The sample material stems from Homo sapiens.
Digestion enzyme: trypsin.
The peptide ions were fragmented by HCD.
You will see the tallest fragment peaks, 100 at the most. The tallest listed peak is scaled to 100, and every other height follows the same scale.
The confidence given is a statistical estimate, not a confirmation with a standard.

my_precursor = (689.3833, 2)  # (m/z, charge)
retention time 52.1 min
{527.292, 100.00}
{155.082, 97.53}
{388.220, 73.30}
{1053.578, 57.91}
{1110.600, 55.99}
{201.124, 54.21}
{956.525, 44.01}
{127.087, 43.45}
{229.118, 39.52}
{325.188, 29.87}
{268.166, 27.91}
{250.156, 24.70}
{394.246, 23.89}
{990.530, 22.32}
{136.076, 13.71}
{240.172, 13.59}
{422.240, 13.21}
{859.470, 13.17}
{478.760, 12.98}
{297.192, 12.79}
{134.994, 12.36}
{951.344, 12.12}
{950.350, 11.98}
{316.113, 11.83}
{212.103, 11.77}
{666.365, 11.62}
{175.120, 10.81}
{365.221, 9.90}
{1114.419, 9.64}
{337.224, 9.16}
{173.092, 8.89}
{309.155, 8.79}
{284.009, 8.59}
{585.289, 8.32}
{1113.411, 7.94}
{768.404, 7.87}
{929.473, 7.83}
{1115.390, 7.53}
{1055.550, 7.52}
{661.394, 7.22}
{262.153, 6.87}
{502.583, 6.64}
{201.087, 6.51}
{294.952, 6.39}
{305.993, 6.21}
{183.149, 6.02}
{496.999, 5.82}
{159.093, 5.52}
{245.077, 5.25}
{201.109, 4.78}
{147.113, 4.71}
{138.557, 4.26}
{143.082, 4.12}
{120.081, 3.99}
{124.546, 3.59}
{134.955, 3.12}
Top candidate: GPIGPPGIPGFPGSK
Confidence in the match: 99%
PTMs: none
Molecular formula: C65H100N16O17
Mass error: +4.9 ppm
Matched intensity: 66%
Cleavages seen: 7 of 14
Taxon: Homo sapiens
Neutral mass: 1376.752 Da
Order taken from the database: G1-P2, G7-F11, P12-S14
Fragment matches: {"imm. F": 120.081, "a2": 127.087, "y1": 147.113, "b2": 155.082, "a3": 240.172, "b3-H2O": 250.156, "b3": 268.166, "a4": 297.192, "internal-GPPG": 309.155, "b4": 325.188, "internal-PIGP": 365.221, "y4": 388.220, "a5": 394.246, "b5": 422.240, "y10++": 478.760, "y11++": 527.292, "y9": 859.470, "y10": 956.525, "b11": 990.530, "y11": 1053.578, "y12": 1110.600}